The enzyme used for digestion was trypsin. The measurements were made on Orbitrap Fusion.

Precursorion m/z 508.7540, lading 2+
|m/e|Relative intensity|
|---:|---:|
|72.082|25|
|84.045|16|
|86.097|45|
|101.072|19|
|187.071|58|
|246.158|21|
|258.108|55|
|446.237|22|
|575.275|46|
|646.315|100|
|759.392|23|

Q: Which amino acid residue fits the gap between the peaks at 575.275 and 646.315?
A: Peak-to-peak difference 71.040; matches alanine (A), residue mass 71.037.

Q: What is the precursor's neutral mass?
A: Evaluating 2 × (m/z − 1.00728) gives 1015.493 Da.

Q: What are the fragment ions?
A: 246.158 y(2) | 446.237 y(4) | 575.275 y(5) | 646.315 y(6) | 759.392 y(7) | 187.071 b(2) | 258.108 b(3) | 84.045 Imm-E-18 | 86.097 Imm-L/I

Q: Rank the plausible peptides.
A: GEALAEAEAR
How sure: confident, 99%

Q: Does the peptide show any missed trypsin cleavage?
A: Missed sites: 0.